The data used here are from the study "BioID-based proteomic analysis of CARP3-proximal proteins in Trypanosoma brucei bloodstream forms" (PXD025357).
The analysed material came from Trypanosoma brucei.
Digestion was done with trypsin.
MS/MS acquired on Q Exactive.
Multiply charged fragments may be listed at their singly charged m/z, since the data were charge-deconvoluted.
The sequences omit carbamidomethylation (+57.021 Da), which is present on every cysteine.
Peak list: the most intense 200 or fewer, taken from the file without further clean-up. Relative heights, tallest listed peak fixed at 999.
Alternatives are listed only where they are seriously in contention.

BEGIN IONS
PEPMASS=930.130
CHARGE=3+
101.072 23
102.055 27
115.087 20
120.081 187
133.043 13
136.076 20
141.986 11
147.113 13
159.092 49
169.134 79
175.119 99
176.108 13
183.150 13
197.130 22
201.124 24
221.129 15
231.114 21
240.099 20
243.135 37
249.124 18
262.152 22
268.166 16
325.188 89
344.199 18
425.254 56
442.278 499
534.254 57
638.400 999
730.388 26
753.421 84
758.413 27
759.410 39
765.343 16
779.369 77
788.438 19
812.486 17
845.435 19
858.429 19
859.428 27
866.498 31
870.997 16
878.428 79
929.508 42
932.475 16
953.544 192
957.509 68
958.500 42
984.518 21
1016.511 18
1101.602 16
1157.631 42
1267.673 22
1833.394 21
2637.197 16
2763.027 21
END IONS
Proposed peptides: {"FTLGDPVQVWEQACGFSLDPVPGIR": 0.99}
Share of listed intensity explained: 80% | Cleavages seen: 12 of 24 | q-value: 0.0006 | Source protein: Tb-292 membrane associated protein (Tb03.5L5.760, Q580S2) | Location: 724-748 | Organism: Trypanosoma brucei | Neutral mass: 2787.368 Da
Assignments:
| m/z | ion |
|---|---|
| 175.119 | y1 |
| 442.278 | y4 |
| 638.400 | y6 |
| 753.421 | y7 |
| 866.498 | y8 |
| 953.544 | y9 |
| 1157.631 | y11 |
| 249.124 | b2 |
| 534.254 | b5 |
| 730.388 | b7 |
| 858.429 | b8 |
| 957.509 | b9 |
| 425.254 | y4-NH3 |
| 231.114 | b2-H2O |
| 344.199 | b3-H2O |
| 221.129 | a2 |
| 929.508 | a9 |
| 169.134 | int. PV-CO |
| 197.130 | int. PV |
| 201.124 | int. SL |
| 268.166 | int. PGI |
| 325.188 | int. PVQ |
| 101.072 | imm Q |
| 102.055 | imm E |
| 120.081 | imm F |
| 133.043 | imm C(cam) |
| 159.092 | imm W |